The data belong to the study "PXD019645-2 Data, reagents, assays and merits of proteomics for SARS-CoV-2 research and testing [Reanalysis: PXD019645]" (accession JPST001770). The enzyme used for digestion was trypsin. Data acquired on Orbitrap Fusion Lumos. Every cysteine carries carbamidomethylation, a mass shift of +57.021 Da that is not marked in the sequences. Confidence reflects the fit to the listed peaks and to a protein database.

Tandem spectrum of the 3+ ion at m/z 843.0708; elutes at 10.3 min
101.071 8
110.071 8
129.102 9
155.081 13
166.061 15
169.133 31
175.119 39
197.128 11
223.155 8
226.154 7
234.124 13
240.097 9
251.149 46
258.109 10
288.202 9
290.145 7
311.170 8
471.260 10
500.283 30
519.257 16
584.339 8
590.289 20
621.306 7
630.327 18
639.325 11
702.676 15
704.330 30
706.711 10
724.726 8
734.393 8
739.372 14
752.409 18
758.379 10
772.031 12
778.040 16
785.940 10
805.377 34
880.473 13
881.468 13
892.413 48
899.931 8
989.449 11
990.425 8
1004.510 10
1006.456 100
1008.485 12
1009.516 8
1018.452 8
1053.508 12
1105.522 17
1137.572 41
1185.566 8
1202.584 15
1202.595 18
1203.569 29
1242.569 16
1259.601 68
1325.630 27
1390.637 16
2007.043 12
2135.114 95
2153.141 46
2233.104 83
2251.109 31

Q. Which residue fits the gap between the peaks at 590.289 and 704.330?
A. Here the gap is 114.041, a match for asparagine (N) with its residue mass of 114.043.

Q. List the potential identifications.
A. LHPFGSLQQEMGPVNSTNATQDR
Confidence in the match: 99%
Competing matches: -

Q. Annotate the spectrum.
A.
101.07 immonium Q
110.07 immonium H
155.08 internal GP
169.13 internal PV-CO
175.12 y1
197.13 internal PV
223.16 a2
240.10 internal QE-H2O
251.15 b2
258.11 internal QE
290.15 y2
311.17 internal PVN
519.26 y4
590.29 y5
621.31 b6-H2O
630.33 internal PFGSLQ
639.33 b6
704.33 y6
734.39 b7-H2O
752.41 b7
805.38 y7
880.47 b8
892.41 y8
1006.46 y9
1105.52 y10
1137.57 b10
1185.57 y11-NH3
1202.58 y11
1242.57 y12-NH3
1259.60 y12
1325.63 b12
1390.64 y13

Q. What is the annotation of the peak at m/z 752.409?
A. m/z 752.409: b7, the first 7 residues (LHPFGSL), charge 1+.

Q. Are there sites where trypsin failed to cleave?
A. Missed cleavages: none.

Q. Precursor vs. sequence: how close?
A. Error -0.6 ppm vs. calculated m/z 843.0713.

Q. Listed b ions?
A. b2, b6, b7, b8, b10 and b12.